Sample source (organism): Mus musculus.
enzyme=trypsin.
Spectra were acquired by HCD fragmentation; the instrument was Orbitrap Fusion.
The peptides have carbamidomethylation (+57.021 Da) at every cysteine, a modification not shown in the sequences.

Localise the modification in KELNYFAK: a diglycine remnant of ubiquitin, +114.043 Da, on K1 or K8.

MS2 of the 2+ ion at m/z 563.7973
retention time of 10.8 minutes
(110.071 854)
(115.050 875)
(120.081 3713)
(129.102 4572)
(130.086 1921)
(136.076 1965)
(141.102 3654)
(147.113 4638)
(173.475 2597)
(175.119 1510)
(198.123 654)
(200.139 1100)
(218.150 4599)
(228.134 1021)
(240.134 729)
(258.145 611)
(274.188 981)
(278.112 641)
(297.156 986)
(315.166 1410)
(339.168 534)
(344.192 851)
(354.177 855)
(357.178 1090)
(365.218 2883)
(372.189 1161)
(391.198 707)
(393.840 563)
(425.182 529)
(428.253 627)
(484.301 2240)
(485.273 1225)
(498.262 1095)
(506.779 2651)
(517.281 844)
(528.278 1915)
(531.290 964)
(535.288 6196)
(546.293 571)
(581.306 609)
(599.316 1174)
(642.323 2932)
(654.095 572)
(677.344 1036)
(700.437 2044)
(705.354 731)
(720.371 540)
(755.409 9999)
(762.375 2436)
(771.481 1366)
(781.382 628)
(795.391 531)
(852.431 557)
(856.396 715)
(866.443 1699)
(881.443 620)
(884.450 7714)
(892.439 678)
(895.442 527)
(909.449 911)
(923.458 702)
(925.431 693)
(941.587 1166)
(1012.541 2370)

Ion(s) y1 at 147.113, y6 at 755.409 and y7 at 884.450: match for K1, no match for K8. The location is K1: K(+114.04)ELNYFAK.

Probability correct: 99%
Peak identities: 755.409: y6, 884.450: y7, 147.113: y1, 218.150: y2, 129.102: y1-H2O, 120.081: imm F, 642.323: y5, 365.218: y3, 762.375: b5, 136.076: imm Y, 130.086: y1-NH3, 528.278: y4, 866.443: y7-H2O, 485.273: b3, 599.316: b4, 372.189: b2, 200.139: y2-H2O, 357.178: internal ELN, 228.134: internal LN, 909.449: b6, 354.177: b2-H2O, 344.192: a2, 391.198: internal LNY, 278.112: internal NY, 581.306: b4-H2O, 339.168: internal ELN-H2O, 425.182: internal NYF